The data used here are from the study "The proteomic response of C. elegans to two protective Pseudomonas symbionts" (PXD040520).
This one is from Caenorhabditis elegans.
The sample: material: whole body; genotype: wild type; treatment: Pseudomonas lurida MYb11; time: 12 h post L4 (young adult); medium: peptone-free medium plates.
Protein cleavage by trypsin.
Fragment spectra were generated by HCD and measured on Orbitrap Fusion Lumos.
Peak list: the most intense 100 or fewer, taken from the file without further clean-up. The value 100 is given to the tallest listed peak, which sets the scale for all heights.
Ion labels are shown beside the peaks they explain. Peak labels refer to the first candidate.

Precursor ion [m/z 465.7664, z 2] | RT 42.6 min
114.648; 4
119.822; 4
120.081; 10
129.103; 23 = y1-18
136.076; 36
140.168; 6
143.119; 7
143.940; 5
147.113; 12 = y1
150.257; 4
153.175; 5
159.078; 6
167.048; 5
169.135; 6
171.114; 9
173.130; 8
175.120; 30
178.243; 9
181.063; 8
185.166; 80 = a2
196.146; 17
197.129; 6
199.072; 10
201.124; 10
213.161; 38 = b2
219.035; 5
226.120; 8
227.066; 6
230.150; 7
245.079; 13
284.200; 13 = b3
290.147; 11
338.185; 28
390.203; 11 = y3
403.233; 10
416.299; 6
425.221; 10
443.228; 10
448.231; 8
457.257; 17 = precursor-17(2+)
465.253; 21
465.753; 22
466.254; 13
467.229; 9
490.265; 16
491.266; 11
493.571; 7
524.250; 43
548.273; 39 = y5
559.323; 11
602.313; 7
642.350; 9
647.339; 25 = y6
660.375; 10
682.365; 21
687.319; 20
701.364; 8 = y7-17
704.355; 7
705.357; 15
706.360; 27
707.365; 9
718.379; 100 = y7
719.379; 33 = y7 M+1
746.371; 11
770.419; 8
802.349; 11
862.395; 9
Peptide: LVAVGTNEK, 98%
Mods: none
Formula: C40H71N11O14
Monoisotopic mass: 929.5182 Da
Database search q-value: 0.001
Taxon: Caenorhabditis elegans
Order not fixed by the main ion series: L1-V2, G5-T6, N7-E8